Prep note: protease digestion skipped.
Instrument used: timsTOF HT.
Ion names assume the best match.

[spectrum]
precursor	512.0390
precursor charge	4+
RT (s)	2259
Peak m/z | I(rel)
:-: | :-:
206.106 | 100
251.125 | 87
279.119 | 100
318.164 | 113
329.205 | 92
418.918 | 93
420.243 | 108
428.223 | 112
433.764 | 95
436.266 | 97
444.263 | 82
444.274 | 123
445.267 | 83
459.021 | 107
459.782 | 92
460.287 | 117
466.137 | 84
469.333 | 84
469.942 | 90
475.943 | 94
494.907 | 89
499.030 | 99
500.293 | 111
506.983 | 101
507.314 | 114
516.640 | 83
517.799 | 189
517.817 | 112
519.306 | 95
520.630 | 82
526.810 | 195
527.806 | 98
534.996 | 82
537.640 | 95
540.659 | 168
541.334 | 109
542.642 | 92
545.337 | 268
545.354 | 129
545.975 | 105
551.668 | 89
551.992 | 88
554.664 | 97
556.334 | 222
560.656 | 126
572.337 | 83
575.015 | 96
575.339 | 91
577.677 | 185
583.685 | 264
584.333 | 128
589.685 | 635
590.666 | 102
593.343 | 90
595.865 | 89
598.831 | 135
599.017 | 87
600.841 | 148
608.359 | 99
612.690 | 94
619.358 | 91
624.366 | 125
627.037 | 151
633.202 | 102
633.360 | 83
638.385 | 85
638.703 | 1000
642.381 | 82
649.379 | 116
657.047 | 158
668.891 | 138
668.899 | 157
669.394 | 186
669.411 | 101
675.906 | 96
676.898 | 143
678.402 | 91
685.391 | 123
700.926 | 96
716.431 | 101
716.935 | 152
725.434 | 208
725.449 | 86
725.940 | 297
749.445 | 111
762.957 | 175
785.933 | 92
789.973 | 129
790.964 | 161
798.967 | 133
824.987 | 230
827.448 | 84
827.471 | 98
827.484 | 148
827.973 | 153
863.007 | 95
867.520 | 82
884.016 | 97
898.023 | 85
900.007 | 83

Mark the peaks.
{"638.703": "y16+++", "589.685": "y15+++", "545.337": "y5", "762.957": "y13++", "827.973": "y14++ isotope", "318.164": "y3", "500.293": "y9++", "279.119": "b2", "827.471": "y14++", "884.016": "y15++", "551.992": "y14+++", "251.125": "a2", "642.381": "y11++"}

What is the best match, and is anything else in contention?
1. MFLEQLRKHFGIKVPTT (prob. 0.99)

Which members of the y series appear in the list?
y3, y5, y9, y11, y13, y14, y15 and y16.

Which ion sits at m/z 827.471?
m/z 827.471 represents y14++, namely the last 14 residues (EQLRKHFGIKVPTT), charge 2+.

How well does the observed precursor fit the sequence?
From the calculated m/z, 512.0396, an error of -1.1 ppm follows.